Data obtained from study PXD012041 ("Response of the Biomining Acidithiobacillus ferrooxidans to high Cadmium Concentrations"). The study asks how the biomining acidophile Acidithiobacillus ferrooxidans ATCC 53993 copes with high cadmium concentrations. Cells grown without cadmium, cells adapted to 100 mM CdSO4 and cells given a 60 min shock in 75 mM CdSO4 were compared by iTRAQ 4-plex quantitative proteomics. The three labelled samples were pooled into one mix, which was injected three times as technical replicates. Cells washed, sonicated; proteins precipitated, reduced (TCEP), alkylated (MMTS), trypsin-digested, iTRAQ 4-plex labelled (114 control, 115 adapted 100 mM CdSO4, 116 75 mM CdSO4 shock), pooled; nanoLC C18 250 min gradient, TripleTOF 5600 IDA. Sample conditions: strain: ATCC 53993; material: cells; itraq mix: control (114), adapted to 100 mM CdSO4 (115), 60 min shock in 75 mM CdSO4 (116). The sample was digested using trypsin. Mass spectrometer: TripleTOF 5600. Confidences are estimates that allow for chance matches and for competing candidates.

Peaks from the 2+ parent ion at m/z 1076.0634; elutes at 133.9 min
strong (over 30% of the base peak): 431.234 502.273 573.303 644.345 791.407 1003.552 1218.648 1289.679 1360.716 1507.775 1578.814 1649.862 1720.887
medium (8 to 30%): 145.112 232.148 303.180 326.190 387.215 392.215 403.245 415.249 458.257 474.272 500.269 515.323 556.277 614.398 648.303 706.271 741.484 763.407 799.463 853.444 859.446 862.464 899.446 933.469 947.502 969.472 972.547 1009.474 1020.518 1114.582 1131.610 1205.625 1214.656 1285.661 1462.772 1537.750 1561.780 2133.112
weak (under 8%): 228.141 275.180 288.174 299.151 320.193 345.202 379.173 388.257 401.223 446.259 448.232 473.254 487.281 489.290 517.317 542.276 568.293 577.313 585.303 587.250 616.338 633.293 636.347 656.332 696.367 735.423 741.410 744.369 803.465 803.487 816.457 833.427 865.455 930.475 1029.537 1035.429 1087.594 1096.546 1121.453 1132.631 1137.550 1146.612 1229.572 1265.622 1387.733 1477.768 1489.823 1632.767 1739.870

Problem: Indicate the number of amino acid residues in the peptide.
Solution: A total of 20 residues.

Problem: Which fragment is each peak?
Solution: 275.180 (a2+) | 303.180 (b2+) | 403.245 (a3+) | 431.234 (b3+) | 474.272 (a4+) | 502.273 (b4+) | 515.323 (y4+) | 556.277 (b5-NH3+) | 573.303 (b5+) | 614.398 (y5+) | 636.347 (y12-H2O++) | 644.345 (b6+) | 791.407 (b7+) | 799.463 (y7+) | 862.464 (b8+) | 933.469 (b9+) | 1003.552 (y9+) | 1020.518 (b10+) | 1114.582 (y10-NH3+) | 1131.610 (y10+) | 1205.625 (b12+) | 1218.648 (y11+) | 1289.679 (y12+) | 1360.716 (y13+) | 1507.775 (y14+) | 1537.750 (b15+) | 1561.780 (y15-NH3+) | 1578.814 (y15+) | 1649.862 (y16+) | 1720.887 (y17+)

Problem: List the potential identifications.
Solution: [iTRAQ4plex]-SAQAAAFAASQGFGQVLNLR
Assignment confidence: 0.99

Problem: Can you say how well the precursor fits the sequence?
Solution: Theoretical m/z 1076.0750; mass error -10.8 ppm.

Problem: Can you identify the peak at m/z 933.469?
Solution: The peak at m/z 933.469 is b9+: the first 9 residues (SAQAAAFAA), charge 1+.